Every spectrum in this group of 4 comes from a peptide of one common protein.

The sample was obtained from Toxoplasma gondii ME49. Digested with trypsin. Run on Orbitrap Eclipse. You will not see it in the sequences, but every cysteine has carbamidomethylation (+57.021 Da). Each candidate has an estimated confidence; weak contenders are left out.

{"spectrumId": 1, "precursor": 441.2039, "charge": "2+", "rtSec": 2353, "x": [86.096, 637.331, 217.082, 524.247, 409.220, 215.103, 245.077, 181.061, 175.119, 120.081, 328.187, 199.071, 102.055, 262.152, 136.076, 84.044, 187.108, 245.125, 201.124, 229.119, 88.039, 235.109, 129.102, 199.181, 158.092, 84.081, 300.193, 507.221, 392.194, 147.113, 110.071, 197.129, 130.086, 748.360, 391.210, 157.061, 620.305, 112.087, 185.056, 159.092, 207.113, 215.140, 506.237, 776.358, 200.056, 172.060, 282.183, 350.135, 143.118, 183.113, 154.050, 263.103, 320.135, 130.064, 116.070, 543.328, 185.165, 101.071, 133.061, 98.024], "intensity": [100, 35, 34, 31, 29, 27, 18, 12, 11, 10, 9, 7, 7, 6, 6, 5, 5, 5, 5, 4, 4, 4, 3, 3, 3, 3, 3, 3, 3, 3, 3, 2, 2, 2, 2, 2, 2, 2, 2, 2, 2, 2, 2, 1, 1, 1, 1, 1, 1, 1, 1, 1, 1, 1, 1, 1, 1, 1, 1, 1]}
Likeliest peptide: DELDFSR
Confidence: 99%
Annotated peaks:
175.119 y1
262.152 y2
409.220 y3
524.247 y4
637.331 y5
245.077 b2
158.092 y1-NH3
245.125 y2-NH3
391.210 y3-H2O
392.194 y3-NH3
506.237 y4-H2O
507.221 y4-NH3
620.305 y5-NH3
748.360 y6-H2O
88.039 a1
217.082 a2
201.124 internal LD-CO
207.113 internal FS-CO
229.119 internal LD
235.109 internal FS
263.103 internal DF
350.135 internal DFS
84.044 E-H2O immonium
86.096 L/I immonium
102.055 E immonium
112.087 R-NH3 immonium
120.081 F immonium

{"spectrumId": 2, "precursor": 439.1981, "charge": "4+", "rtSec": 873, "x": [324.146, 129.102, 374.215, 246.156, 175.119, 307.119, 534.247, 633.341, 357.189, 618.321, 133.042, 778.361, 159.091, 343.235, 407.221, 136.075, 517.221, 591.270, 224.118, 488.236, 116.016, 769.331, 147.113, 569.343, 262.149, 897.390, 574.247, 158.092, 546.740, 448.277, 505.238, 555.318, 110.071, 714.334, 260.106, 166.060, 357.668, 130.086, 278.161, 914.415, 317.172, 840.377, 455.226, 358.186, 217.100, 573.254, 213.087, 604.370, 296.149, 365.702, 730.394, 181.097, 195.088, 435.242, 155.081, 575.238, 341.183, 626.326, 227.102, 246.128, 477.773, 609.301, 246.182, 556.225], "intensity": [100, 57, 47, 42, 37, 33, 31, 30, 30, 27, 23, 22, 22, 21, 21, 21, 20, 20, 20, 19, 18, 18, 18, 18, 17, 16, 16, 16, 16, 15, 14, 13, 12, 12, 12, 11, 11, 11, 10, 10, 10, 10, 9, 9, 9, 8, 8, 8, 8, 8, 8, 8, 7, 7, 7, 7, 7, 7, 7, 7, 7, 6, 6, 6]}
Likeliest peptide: WHPDKNPGCAGCQAR
Confidence: 99%
Annotated peaks:
175.119 y1
246.156 y2
374.215 y3
534.247 y4
591.270 y5
324.146 b2
778.361 b6
546.740 b9(2+)
158.092 y1-NH3
357.189 y3-NH3
517.221 y4-NH3
574.247 y5-NH3
573.254 b10-H2O(2+)
296.149 a2
155.081 internal PG
213.087 internal PD
341.183 internal PDK
455.226 internal PDKN
609.301 internal PDKNPG
110.071 H immonium
133.042 C(cam) immonium
159.091 W immonium

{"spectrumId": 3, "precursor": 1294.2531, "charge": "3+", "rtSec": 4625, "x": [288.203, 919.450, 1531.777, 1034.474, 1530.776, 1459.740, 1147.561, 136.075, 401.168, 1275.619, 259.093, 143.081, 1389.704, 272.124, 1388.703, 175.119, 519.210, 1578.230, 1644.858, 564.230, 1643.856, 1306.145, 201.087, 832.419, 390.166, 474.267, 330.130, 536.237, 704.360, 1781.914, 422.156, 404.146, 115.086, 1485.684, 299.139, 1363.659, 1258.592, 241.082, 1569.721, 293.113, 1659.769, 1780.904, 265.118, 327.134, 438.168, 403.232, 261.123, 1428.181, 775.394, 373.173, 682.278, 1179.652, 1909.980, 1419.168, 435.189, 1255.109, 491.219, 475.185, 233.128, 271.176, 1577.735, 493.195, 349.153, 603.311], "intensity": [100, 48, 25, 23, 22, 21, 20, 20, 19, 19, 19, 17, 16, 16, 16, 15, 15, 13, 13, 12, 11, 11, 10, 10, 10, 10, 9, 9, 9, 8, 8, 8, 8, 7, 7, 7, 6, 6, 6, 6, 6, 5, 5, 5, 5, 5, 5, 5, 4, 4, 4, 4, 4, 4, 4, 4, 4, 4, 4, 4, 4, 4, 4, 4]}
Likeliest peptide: AAEEYYGQDEDTGGQQTEQHLAALQLDSGATEADIR
Confidence: 99%
Annotated peaks:
175.119 y1
288.203 y2
403.232 y3
474.267 y4
603.311 y5
704.360 y6
775.394 y7
832.419 y8
919.450 y9
1034.474 y10
1147.561 y11
1275.619 y12
1388.703 y13
1459.740 y14
1530.776 y15
1643.856 y16
1255.109 y24(2+)
1577.735 y30(2+)
143.081 b2
272.124 b3
401.168 b4
564.230 b5
271.176 y2-NH3
1258.592 y12-NH3
1419.168 y27-NH3(2+)
115.086 a2
373.173 a4
536.237 a5
201.087 internal AE
241.082 internal EE-H2O
259.093 internal EE
265.118 internal EY-CO
293.113 internal EY
299.139 internal YY-CO
327.134 internal YY
330.130 internal AEE
349.153 internal YGQ
404.146 internal EEY-H2O
422.156 internal EEY
493.195 internal AEEY
136.075 Y immonium
1389.704 y13 iso1
1531.777 y15 iso1
1578.230 y30(2+) iso1
1644.858 y16 iso1

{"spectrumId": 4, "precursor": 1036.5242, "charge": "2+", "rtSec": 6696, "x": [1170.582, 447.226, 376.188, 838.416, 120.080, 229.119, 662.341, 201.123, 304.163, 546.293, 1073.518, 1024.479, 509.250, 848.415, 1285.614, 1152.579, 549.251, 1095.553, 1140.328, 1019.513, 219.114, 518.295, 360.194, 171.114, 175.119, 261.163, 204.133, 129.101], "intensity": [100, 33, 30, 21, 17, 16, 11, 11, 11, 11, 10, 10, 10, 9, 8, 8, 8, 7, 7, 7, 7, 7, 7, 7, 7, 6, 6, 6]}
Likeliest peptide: DLFAVLQDPPQWLTDGEK
Confidence: 99%
Annotated peaks:
549.251 y5
662.341 y6
848.415 y7
1073.518 y9
1170.582 y10
1285.614 y11
229.119 b2
376.188 b3
447.226 b4
546.293 b5
129.101 y1-H2O
1152.579 y10-H2O
201.123 a2
518.295 a5
171.114 internal AV
219.114 internal FA
509.250 internal PPQW
120.080 F immonium

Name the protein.
DnaJ domain-containing protein (TGME49_232050, A0A125YZM0).

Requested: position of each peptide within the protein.
AAEEYYGQDEDTGGQQTEQHLAALQLDSGATEADIR (184-219), WHPDKNPGCAGCQAR (229-243), DLFAVLQDPPQWLTDGEK (478-495), DELDFSR (704-710).

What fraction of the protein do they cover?
76/869 residues (9%).